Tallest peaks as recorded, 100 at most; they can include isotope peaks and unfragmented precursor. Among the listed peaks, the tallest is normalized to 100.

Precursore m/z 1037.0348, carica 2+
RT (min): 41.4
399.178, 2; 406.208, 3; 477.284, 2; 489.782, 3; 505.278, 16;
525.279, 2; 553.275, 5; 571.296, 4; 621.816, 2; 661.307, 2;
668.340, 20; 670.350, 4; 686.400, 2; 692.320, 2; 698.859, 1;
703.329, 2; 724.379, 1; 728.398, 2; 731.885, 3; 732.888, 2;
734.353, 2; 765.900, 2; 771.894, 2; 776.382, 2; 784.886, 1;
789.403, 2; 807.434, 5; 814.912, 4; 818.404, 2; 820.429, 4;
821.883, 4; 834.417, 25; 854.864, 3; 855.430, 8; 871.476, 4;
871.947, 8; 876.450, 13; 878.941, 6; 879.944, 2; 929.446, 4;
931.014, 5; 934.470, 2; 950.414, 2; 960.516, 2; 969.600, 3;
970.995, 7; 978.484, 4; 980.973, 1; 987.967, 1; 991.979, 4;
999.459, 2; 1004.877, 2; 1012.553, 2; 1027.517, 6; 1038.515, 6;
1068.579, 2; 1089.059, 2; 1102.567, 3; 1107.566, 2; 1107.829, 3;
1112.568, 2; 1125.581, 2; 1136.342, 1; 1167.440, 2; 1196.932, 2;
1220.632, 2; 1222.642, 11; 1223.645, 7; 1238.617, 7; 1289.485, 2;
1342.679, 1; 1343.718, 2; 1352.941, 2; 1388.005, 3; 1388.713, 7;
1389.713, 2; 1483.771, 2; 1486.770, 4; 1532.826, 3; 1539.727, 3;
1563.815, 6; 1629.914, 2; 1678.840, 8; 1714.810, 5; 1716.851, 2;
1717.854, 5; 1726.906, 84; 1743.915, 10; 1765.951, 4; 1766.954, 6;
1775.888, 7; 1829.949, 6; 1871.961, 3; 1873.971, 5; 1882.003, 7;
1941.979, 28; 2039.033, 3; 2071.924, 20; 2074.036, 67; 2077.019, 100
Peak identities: 571.296 -> y5, 668.340 -> y6, 1068.579 -> y9, 1125.581 -> y10, 1222.642 -> y11, 1726.906 -> y16, 1873.971 -> y17, 1102.567 -> b11, 855.430 -> y16-17^2+, 734.353 -> b7-18, 834.417 -> b8-17, 1388.713 -> b13-17, 970.995 -> b18-17^2+, 406.208 -> int(PPPN), 505.278 -> int(PPPNV), 553.275 -> int(PPPNF), 1223.645 -> y11 isotope, 1389.713 -> b13-17 isotope
Top hit: QAFPPPNVPGPRFPPPNFP
Est. probability: 99%
Modified residues: none | Intensity explained: 31% | Bonds covered: 8 of 18 | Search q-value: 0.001 | Neutral mass: 2072.055 Da | Termini: one end was not made by the enzyme

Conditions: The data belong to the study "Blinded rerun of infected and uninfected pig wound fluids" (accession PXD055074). Derived from Sus scrofa domesticus. Wound fluid from dressings; 500 µg protein in 6 M urea/RapiGest, 30 kDa filtrate kept as peptidome, C18 spin column cleanup; Evosep One, 15 cm C18, 30 samples/day, timsTOF HT DDA-PASEF. Experimental condition: material: wound fluid from dressing; time: 24 hours post infection (day 1); extract: endogenous peptides (30 kDa filtrate). Digested with trypsin. Instrument of acquisition: timsTOF HT.